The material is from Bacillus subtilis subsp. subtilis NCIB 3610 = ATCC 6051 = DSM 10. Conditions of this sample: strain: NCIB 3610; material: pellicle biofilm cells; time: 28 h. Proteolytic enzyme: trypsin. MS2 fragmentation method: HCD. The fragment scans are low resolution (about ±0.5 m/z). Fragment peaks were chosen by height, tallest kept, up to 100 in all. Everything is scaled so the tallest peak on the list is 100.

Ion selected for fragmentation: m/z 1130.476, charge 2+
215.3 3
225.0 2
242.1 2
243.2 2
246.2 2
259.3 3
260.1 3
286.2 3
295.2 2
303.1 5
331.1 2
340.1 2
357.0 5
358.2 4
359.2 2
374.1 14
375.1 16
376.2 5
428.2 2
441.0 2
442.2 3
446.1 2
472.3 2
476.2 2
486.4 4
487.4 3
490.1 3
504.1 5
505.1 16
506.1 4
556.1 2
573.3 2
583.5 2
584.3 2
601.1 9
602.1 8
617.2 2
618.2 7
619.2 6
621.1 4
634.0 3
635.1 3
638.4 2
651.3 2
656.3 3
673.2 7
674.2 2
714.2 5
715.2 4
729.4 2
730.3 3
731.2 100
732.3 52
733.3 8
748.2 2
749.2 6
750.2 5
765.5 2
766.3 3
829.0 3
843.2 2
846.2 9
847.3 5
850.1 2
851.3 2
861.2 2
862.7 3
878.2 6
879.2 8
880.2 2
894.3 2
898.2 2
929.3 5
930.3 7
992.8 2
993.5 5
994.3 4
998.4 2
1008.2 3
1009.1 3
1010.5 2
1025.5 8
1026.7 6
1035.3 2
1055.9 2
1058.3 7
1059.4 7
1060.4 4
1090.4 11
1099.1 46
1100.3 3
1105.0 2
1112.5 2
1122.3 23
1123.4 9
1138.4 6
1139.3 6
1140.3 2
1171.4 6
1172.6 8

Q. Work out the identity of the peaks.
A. {"y2": 303.1, "y3": 374.1, "y4": 505.1, "y6": 731.2, "y7": 846.2, "y9": 1122.3, "y14(2+)": 879.2, "b3": 375.1, "b4": 504.1, "b6": 749.2, "b7": 878.2, "b8": 1025.5, "b9": 1138.4, "y5-NH3": 617.2, "y6-NH3": 714.2, "b5-NH3": 601.1, "b7-NH3": 861.2, "b3 isotope": 376.2, "y4 isotope": 506.1, "y6 isotope": 732.3, "y7 isotope": 847.3, "b8 isotope": 1026.7, "y9 isotope": 1123.4}

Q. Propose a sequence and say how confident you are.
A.
1. KMDENMEFLEM(ox)DPEMAQR (99%)

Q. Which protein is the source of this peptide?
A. Vegetative protein 296 (sufC, P80866), residues 125 to 142.